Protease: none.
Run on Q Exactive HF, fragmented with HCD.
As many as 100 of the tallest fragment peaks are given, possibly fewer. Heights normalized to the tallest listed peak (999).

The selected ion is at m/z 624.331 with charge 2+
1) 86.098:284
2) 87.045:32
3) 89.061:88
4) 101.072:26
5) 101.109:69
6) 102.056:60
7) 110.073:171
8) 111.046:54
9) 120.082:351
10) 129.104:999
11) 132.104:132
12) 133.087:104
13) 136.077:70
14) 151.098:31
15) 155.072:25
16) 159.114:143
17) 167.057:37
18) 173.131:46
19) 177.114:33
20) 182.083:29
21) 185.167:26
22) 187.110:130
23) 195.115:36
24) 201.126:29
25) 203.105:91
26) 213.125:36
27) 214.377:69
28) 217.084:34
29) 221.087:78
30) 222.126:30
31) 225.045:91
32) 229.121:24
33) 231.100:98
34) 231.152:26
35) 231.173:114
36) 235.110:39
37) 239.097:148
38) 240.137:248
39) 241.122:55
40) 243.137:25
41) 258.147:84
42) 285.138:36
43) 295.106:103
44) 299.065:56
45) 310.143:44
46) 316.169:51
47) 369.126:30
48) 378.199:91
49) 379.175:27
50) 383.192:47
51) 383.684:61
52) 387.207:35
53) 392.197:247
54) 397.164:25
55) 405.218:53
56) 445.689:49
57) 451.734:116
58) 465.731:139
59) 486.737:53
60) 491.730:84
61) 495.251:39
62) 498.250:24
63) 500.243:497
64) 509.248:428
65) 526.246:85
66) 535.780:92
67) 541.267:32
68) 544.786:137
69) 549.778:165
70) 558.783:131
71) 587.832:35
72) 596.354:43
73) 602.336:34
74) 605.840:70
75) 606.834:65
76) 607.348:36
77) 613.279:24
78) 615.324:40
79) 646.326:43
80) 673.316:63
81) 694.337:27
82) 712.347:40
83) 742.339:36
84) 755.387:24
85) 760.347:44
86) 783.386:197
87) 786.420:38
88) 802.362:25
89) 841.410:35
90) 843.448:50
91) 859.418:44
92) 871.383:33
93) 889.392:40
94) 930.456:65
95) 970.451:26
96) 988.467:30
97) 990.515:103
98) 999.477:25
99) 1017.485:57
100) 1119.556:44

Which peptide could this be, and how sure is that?
KEFGPSHFSVL [99%]

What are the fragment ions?
mz,ion
132.104,y1
231.173,y2
602.336,y5
786.420,y7
843.448,y8
990.515,y9
1119.556,y10
258.147,b2
405.218,b3
646.326,b6
783.386,b7
392.197,b7^2
930.456,b8
465.731,b8^2
1017.485,b9
509.248,b9^2
558.783,b10^2
240.137,b2-H2O
241.122,b2-NH3
387.207,b3-H2O
383.192,b7-H2O^2
383.684,b7-NH3^2
999.477,b9-H2O
500.243,b9-H2O^2
549.778,b10-H2O^2
101.109,a1
755.387,a7
615.324,p-H2O^2
159.114,int SV-CO
187.110,int SV
235.110,int FS
285.138,int HF
379.175,int GPSH
86.098,Imm-L/I
102.056,Imm-E
110.073,Imm-H
120.082,Imm-F

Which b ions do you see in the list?
b2, b3, b6, b7, b8, b9 and b10.

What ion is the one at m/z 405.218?
At m/z 405.218: b3, corresponding to the first 3 residues (KEF), charge 1+.

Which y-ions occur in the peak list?
y1, y2, y5, y7, y8, y9 and y10.

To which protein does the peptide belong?
Probable glutathione peroxidase 8 (GPX8, Q8TED1), residues 94 to 104.